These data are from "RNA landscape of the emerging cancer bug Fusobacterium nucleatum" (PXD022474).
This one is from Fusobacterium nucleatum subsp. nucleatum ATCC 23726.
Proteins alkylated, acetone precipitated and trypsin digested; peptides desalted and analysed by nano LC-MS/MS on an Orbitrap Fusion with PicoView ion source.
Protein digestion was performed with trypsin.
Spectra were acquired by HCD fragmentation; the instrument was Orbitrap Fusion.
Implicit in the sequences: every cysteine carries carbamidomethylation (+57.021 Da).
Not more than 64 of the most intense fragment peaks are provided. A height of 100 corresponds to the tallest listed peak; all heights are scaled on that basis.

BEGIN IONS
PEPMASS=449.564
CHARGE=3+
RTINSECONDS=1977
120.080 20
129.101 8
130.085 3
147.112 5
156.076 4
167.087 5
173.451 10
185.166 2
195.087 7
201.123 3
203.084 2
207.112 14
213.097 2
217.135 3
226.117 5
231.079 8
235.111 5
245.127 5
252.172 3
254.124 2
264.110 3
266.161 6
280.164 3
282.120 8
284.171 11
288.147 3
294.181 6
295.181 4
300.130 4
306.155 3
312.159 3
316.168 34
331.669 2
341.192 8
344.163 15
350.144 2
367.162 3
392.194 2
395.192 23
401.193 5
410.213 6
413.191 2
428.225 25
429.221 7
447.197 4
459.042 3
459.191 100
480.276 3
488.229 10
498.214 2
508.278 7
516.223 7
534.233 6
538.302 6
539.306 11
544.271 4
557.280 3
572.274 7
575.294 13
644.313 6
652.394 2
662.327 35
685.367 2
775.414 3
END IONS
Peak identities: 147.11 is y1 +K | 284.17 is y2 +H | 341.19 is y3 +G | 428.23 is y4 +S | 575.29 is y5 +F | 288.15 is y5²⁺ | 662.33 is y6 +S | 331.67 is y6²⁺ | 775.41 is y7 +L | 231.08 is b2 +[Delta:H(2)C(2)]-M[Oxidation]G | 344.16 is b3 +I | 459.19 is b4 +D | 572.27 is b5 +L | 685.37 is b6 +L | 129.10 is y1-H2O | 130.09 is y1-NH3 | 266.16 is y2-H2O | 410.21 is y4-H2O | 557.28 is y5-H2O | 644.31 is y6-H2O | 280.16 is b3-CH4SO | 395.19 is b4-CH4SO | 508.28 is b5-CH4SO | 203.08 is a2 | 316.17 is a3 | 195.09 is int. GH | 201.12 is int. LS | 264.11 is int. SGH-H2O | 282.12 is int. SGH | 120.08 is immonium F
Possible peptides:
  [Delta:H(2)C(2)]-M[Oxidation]GIDLLSFSGHK, probability 0.90
Modified residues: an acetaldehyde adduct on the N-terminus and oxidation on M1
Calculated mass: 1345.6700 Da
Matched intensity: 71%
Bond coverage: 10 of 11
Taxon: Fusobacterium nucleatum
Observed mass: 1345.670 Da
Order not fixed by the main ion series: M1-G2